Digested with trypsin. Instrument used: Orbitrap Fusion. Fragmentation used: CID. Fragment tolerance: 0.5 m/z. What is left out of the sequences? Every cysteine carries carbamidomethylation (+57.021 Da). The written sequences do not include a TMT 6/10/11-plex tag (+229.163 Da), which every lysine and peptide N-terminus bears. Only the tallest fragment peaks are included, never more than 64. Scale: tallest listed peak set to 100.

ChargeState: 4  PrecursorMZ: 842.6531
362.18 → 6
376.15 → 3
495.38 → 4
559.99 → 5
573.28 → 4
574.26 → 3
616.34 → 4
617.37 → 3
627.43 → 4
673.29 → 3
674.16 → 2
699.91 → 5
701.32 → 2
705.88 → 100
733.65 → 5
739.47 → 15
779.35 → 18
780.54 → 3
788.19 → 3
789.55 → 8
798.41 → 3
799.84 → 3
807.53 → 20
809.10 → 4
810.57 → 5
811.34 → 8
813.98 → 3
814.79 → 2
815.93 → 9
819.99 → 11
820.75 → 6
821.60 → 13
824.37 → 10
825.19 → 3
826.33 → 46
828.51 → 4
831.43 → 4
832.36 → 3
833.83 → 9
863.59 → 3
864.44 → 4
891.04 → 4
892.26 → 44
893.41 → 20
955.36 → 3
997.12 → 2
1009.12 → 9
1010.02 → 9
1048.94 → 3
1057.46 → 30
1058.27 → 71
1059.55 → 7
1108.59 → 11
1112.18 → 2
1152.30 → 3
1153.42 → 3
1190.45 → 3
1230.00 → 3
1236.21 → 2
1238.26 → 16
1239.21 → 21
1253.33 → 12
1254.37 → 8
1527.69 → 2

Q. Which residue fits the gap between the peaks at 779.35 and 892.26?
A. Subtraction gives 112.91, which matches the residue mass of leucine or isoleucine (L/I) (113.08).

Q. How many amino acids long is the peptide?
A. Its length is 25 residues.

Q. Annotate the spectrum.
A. y1 at 376.15; y16^3 at 705.88; y17^3 at 739.47; b5 at 779.35; b5 iso1 at 780.54; b13^2 at 811.34; y19-H2O^3 at 819.99; y19^3 at 826.33; b6 at 892.26; b6 iso1 at 893.41; y15^2 at 1009.12; y16^2 at 1058.27; y17^2 at 1108.59; b8 at 1152.30; b8 iso1 at 1153.42; y19^2 at 1238.26; b9 at 1253.33; b9 iso1 at 1254.37

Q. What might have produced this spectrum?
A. GTDIYLPYTPPSSESCHDGYQHQEK, high

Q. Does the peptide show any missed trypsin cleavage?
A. Zero.

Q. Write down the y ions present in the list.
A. y1, y15, y16, y17 and y19.